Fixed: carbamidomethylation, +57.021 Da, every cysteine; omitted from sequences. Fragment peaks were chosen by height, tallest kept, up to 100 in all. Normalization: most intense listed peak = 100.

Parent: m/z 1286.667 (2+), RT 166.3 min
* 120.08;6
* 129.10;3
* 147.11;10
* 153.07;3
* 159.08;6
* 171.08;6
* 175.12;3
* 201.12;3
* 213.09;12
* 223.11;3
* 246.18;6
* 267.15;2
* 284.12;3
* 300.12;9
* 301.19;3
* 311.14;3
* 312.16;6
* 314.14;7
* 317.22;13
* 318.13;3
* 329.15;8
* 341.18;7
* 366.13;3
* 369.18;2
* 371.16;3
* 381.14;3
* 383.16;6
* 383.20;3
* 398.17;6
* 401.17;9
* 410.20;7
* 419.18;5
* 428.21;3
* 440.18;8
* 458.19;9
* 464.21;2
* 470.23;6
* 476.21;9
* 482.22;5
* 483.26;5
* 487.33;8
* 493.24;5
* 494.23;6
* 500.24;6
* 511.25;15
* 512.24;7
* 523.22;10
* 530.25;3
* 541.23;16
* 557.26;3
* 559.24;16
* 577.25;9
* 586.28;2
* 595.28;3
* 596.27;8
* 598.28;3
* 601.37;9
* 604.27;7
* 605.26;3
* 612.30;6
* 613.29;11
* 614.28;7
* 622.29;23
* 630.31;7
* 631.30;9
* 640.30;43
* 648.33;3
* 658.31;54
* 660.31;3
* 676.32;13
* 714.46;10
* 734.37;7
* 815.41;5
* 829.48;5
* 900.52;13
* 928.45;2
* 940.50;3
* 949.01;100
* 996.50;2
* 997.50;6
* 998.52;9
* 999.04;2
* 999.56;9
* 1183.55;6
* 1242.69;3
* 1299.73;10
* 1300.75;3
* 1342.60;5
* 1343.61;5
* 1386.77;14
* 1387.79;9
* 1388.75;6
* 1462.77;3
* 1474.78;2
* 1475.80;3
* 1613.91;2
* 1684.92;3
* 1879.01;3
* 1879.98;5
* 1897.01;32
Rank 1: GTSTETVPN[Deamidated]ANISGGSVVADLNGLAVK
Chance of being right: 75%
Alternative assignments: GTSTETVPNAN[Deamidated]ISGGSVVADLNGLAVK, 20%
Too few site-determining ions to place the modification firmly.
Protein match: Aldehyde oxidase (AOX1, Q06278)
Ions assigned, assuming the first:
129.10 → y1-H2O
147.11 → y1
159.08 → b2
201.12 → int. TV
213.09 → int. PN[Deamidated]
246.18 → y2
284.12 → int. PN[Deamidated]A
300.12 → int. STE-H2O
312.16 → int. VPN[Deamidated]
317.22 → y3
318.13 → int. STE
329.15 → b4-H2O
398.17 → int. PN[Deamidated]AN
419.18 → int. TSTE
458.19 → b5-H2O
476.21 → b5
487.33 → y5
511.25 → int. PN[Deamidated]ANI
559.24 → b6-H2O
577.25 → b6
598.28 → int. PN[Deamidated]ANIS
601.37 → y6
648.33 → a7
658.31 → b7-H2O
676.32 → b7
714.46 → y7
829.48 → y8
900.52 → y9
940.50 → y20-NH3^2+
949.01 → y20^2+
1242.69 → y13
1299.73 → y14
1386.77 → y15
1613.91 → y17
1684.92 → y18
1879.01 → y20-H2O
1879.98 → y20-NH3
1897.01 → y20

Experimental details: Taxonomy: Homo sapiens. Conditions of this sample: method: Q Exactive, LC-MS/MS. Proteins were proteolysed with trypsin. Spectra were acquired by HCD fragmentation.